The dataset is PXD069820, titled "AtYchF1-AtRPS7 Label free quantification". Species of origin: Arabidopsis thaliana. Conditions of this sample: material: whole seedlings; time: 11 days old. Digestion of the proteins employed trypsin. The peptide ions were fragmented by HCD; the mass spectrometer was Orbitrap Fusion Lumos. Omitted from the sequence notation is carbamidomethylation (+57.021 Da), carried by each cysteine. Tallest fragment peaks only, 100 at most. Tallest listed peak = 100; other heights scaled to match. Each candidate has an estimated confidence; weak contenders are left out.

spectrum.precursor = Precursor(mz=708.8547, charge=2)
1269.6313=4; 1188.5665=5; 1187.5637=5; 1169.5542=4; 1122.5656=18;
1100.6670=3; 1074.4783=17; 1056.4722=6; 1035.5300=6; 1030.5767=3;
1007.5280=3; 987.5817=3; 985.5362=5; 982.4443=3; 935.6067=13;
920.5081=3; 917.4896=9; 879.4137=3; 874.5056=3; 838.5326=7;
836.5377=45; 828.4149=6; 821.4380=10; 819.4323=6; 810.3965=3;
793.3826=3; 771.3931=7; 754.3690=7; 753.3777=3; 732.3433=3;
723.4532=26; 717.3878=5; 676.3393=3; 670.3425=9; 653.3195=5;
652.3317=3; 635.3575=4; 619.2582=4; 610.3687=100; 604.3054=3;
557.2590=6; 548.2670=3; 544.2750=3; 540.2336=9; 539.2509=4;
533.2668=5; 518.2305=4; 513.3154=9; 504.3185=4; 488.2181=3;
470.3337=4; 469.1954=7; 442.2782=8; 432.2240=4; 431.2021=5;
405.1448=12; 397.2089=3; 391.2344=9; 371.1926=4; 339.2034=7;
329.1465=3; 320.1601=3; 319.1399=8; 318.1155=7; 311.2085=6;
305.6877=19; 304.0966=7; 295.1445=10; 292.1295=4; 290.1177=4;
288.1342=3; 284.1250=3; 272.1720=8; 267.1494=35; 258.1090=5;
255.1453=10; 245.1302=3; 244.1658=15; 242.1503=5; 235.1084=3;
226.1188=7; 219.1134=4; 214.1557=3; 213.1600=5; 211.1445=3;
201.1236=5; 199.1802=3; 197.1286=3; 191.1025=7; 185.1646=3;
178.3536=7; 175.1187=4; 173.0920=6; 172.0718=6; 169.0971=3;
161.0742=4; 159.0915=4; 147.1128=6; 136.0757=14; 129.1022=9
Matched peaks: y1-H2O = 129.10 | y1 = 147.11 | immonium W = 159.09 | y2 = 244.17 | a2 = 267.15 | b2 = 295.14 | y3 = 391.23 | y4 = 504.32 | y5 = 635.36 | y6 = 821.44 | y7 = 920.51 | y8 = 1035.53 | y9 = 1122.57 | y10 = 1269.63
Peptide: FFSDVWMLFPK (0.99)
PTMs: none
Calculated monoisotopic mass: 1415.6948 Da
Explained intensity: 18%
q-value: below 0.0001
Observed mass: 1415.695 Da
Stretches of unproven order: none
Further peaks fit a co-eluting peptide: QLEDALTGMDLVIIPAGIPR/3 at m/z 708.06, with y1 = 175.12 | b2 = 242.15 | y2 = 272.17 | b3 = 371.19 | y4 = 442.28 | y5 = 513.32 | b5 = 557.26 | y6 = 610.37 | b6 = 670.34 | y7 = 723.45 | b7 = 771.39 | b8 = 828.41 | y8 = 836.54 | y9 = 935.61 | b10 = 1074.48 | b11 = 1187.56